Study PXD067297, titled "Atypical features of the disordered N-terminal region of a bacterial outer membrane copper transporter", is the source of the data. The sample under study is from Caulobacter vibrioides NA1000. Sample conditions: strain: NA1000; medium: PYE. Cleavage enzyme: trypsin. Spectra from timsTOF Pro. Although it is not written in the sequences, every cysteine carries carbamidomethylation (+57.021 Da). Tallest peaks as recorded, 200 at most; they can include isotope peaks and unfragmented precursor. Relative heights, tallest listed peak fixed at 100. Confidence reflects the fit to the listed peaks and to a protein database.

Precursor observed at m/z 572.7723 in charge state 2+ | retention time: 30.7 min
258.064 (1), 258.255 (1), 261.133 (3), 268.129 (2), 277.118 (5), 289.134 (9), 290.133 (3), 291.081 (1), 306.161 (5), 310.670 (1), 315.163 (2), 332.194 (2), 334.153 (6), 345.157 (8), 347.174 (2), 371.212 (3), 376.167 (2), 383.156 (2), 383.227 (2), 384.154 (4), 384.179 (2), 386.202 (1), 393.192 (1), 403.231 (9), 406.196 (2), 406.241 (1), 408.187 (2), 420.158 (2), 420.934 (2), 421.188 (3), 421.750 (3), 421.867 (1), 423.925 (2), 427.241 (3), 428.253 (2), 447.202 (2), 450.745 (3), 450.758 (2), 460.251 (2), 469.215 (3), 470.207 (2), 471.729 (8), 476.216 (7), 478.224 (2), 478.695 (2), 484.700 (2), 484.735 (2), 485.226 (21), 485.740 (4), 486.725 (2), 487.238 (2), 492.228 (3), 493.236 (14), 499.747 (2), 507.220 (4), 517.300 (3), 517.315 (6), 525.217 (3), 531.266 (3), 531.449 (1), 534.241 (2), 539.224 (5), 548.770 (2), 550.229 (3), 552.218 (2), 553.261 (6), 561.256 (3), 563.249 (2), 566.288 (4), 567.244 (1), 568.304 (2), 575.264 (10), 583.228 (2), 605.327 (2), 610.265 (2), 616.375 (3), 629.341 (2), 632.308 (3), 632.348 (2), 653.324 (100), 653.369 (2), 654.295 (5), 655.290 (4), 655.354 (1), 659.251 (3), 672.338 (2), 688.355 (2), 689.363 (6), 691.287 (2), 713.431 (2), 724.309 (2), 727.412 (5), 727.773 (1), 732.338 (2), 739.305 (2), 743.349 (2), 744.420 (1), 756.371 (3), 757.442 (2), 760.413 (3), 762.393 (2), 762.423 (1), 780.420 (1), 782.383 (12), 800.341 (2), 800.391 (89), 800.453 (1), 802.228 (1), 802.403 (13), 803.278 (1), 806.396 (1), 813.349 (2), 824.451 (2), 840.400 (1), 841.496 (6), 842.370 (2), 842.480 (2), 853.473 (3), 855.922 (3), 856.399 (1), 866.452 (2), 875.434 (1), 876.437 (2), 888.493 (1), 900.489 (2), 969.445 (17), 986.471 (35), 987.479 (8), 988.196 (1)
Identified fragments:
m/z 332.194: y3
m/z 403.231: y4
m/z 566.288: y5
m/z 653.324: y6
m/z 800.391: y7
m/z 986.471: y8
m/z 345.157: b3
m/z 492.228: b4
m/z 813.349: b7
m/z 315.163: y3-NH3
m/z 386.202: y4-NH3
m/z 782.383: y7-H2O
m/z 969.445: y8-NH3
m/z 484.735: y8-H2O^2
m/z 485.226: y8-NH3^2
m/z 561.256: b5-H2O
m/z 724.309: b6-H2O
m/z 306.161: int WF-CO
m/z 334.153: int WF
m/z 421.188: int WFS
m/z 987.479: y8 isotope
Top candidate: SAWFSYANAK (99%)
Mods: none
Calculated mass: 1143.5349 Da
Precursor error: -4.2 ppm
Share of listed intensity explained: 53%
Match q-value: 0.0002
Protein's organism: Caulobacter vibrioides
Neutral mass: 1143.530 Da
Cleavage: one end was not made by the enzyme